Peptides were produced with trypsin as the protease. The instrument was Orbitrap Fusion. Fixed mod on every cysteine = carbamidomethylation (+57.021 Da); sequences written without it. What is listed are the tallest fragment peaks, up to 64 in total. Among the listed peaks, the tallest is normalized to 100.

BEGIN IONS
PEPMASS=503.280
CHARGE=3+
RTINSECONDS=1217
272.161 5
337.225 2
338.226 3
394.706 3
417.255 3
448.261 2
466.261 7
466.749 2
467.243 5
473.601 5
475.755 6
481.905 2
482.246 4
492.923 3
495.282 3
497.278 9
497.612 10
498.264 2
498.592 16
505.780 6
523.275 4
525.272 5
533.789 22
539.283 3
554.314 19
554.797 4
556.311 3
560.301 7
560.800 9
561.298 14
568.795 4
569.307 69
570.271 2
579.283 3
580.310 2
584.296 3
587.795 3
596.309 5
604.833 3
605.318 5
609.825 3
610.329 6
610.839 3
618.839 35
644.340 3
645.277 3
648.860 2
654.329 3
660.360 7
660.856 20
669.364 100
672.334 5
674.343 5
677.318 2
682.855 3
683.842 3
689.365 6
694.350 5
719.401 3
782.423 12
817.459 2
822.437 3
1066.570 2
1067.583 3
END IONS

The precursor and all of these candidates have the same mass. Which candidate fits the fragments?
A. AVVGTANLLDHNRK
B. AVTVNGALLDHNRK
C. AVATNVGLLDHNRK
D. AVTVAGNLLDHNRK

Candidate D. How many b and y ions match? 5 for A, 8 for B, 6 for C and 10 for D.

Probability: 99%
What each peak is: 272.161 b3 | 417.255 y3 | 448.261 y7²⁺ | 497.278 prec-H2O³⁺ | 497.612 prec-H2O³⁺ 13C | 525.272 y9-NH3²⁺ | 533.789 y9²⁺ | 554.314 y4 | 560.301 y10-H2O²⁺ | 560.800 y10-NH3²⁺ | 569.307 y10²⁺ | 610.329 y11-NH3²⁺ | 618.839 y11²⁺ | 660.360 y12-H2O²⁺ | 660.856 y12-NH3²⁺ | 669.364 y12²⁺ | 782.423 y6 | 1066.570 y9